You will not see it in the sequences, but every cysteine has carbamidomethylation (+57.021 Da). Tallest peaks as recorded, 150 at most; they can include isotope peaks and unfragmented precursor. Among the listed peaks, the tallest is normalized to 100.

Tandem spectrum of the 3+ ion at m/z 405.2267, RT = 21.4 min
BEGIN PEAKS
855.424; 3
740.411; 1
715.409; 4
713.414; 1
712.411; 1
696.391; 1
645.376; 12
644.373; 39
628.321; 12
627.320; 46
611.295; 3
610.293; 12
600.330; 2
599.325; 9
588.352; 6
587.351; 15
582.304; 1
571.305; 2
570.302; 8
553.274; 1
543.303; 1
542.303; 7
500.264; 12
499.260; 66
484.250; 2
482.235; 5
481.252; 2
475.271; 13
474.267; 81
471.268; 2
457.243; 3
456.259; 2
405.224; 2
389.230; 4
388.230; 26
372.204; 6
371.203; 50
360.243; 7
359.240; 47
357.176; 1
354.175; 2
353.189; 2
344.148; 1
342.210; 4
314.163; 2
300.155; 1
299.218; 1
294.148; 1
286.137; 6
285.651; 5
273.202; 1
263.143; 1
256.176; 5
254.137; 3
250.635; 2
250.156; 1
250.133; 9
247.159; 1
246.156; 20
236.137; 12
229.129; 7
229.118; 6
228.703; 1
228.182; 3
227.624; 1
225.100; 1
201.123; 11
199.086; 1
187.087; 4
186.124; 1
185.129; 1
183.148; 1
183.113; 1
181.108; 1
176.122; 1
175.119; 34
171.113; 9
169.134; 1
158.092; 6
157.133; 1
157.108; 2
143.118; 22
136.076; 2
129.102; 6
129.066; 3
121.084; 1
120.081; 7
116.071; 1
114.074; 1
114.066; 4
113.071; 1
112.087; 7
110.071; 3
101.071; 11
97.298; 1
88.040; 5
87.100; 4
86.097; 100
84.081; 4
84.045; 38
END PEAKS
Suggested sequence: RVDQAGLDLAR
Match confidence: 0.99
Chemical formula: C50H88N18O17; Precursor mass error: +0.6 ppm; Matched intensity: 89%; Bonds covered: 9 of 10; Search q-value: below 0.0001; Observed mass: 1212.658 Da
Assignments:
86.097  immonium L/I
474.267  y4
499.260  b4
371.203  b3
359.240  y3
627.320  b6
644.373  y6
84.045  immonium Q-17
175.119  y1
143.118  int. GL-28
246.156  y2
587.351  y5
475.271  y4 M+1
500.264  b4 M+1
610.293  b6-17
645.376  y6 M+1
628.321  b6 M+1
101.071  immonium Q
201.123  int. LD-28
599.325  a6
250.133  b4^2+
171.113  int. GL
570.302  b5
120.081  b2-17^2+
542.303  a5
229.129  y2-17
360.243  y3 M+1
112.087  immonium R-17
158.092  y1-17
372.204  b3 M+1
229.118  int. LD
588.352  y5 M+1
88.040  immonium D
256.176  b2
285.651  b5^2+
482.235  b4-17
715.409  y7
342.210  y3-17
87.100  immonium L/I M+1
457.243  y4-17
129.066  int. AG
611.295  b6-17 M+1
855.424  b8
228.182  a2
354.175  b3-17
600.330  a6 M+1
405.224  precursor^3+
314.163  b6^2+
157.108  y1-18
481.252  b4-18
456.259  y4-18
250.635  b4^2+ M+1
353.189  b3-18
571.305  b5 M+1
471.268  a4
176.122  y1 M+1
553.274  b5-17
157.133  int. LA-28
357.176  int. AGLD
543.303  a5 M+1
300.155  int. DLA
185.129  int. LA
740.411  b7
247.159  y2 M+1
712.411  a7

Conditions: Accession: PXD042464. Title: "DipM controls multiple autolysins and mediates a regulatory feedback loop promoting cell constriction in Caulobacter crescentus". The biological material was derived from Caulobacter vibrioides. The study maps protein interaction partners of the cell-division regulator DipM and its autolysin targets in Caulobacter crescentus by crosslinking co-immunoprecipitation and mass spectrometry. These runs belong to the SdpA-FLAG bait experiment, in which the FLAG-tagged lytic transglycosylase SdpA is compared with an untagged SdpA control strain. Recorded for this sample: strain: NA1000 derivative; material: cells; extract: anti-FLAG co-immunoprecipitation after formaldehyde crosslinking. The enzyme used for digestion was trypsin. Fragmentation was carried out by HCD, with Q Exactive Plus as the instrument.